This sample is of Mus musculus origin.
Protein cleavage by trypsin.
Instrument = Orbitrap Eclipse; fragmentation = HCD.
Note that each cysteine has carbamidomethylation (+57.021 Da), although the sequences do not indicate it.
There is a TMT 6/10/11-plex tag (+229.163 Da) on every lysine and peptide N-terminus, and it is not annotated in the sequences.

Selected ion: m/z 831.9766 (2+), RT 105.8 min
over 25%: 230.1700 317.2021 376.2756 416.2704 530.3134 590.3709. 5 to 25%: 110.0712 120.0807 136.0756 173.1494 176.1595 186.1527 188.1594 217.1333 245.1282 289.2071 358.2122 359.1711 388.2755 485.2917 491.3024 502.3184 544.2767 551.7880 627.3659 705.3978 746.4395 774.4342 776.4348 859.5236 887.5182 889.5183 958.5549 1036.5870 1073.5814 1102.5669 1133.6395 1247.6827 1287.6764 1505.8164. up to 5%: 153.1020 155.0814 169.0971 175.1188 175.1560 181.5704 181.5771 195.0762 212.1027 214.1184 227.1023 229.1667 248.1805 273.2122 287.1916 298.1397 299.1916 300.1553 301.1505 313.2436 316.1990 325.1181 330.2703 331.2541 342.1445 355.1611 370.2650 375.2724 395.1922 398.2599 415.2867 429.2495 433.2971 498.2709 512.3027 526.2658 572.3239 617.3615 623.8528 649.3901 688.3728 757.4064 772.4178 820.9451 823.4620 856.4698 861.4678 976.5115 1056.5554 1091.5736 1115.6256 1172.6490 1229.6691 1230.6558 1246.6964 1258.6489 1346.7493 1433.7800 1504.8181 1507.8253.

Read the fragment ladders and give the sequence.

Precursor at m/z 831.9766 and 2+, hence neutral mass 1661.939 Da.

y series, read from the C-terminus, starting from water plus a proton (19.018):
y1 376.2756: +357.2578 = K(+229.16)
y2 491.3024: +115.0268 = D
y3 590.3709: +99.0685 = V
y4 705.3978: +115.0269 = D
y5 776.4348: +71.0370 = A
y6 889.5183: +113.0835 = L/I
y7 1036.5870: +147.0687 = F
y8 1133.6395: +97.0525 = P
y9 1247.6827: +114.0432 = N
y10 1346.7493: +99.0666 = V
Interval from the last y ion to the full peptide (MH+): 316.20 = S with the terminal +229.16

b series, reading in from the N-terminus, initial value a proton (1.007):
b1 317.2021: +316.1948 = S with the terminal +229.16
b2 416.2704: +99.0683 = V
b3 530.3134: +114.0430 = N
b4 627.3659: +97.0525 = P
b5 774.4342: +147.0683 = F
b6 887.5182: +113.0840 = L/I
b7 958.5549: +71.0367 = A
b8 1073.5814: +115.0265 = D
b9 1172.6490: +99.0676 = V
b10 1287.6764: +115.0274 = D
Gap from the last b ion to MH+ - H2O: 357.26 = K(+229.16)

The sequence assigned to this spectrum is SVNPFLADVDK, and its computed mass is 1661.939 Da. The mass differences alone cannot distinguish L from I.

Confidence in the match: 99%
Explained peaks:
m/z 376.2756: y1+
m/z 491.3024: y2+
m/z 590.3709: y3+
m/z 705.3978: y4+
m/z 776.4348: y5+
m/z 889.5183: y6+
m/z 1036.5870: y7+
m/z 1133.6395: y8+
m/z 1247.6827: y9+
m/z 1346.7493: y10+
m/z 317.2021: b1+
m/z 416.2704: b2+
m/z 530.3134: b3+
m/z 627.3659: b4+
m/z 774.4342: b5+
m/z 887.5182: b6+
m/z 958.5549: b7+
m/z 1073.5814: b8+
m/z 1172.6490: b9+
m/z 1287.6764: b10+
m/z 688.3728: y4-NH3+
m/z 1115.6256: y8-H2O+
m/z 1229.6691: y9-H2O+
m/z 1230.6558: y9-NH3+
m/z 398.2599: b2-H2O+
m/z 512.3027: b3-H2O+
m/z 757.4064: b5-NH3+
m/z 1056.5554: b8-NH3+
m/z 289.2071: a1+
m/z 388.2755: a2+
m/z 502.3184: a3+
m/z 746.4395: a5+
m/z 859.5236: a6+
m/z 823.4620: precursor-NH3++
m/z 212.1027: int(NP)
m/z 214.1184: int(VN)
m/z 217.1333: int(PF-CO)
m/z 245.1282: int(PF)
m/z 300.1553: int(LAD)
m/z 358.2122: int(PFL)
m/z 359.1711: int(NPF)
m/z 429.2495: int(PFLA)
m/z 544.2767: int(PFLAD)
m/z 120.0807: F immonium
m/z 230.1700: whole tag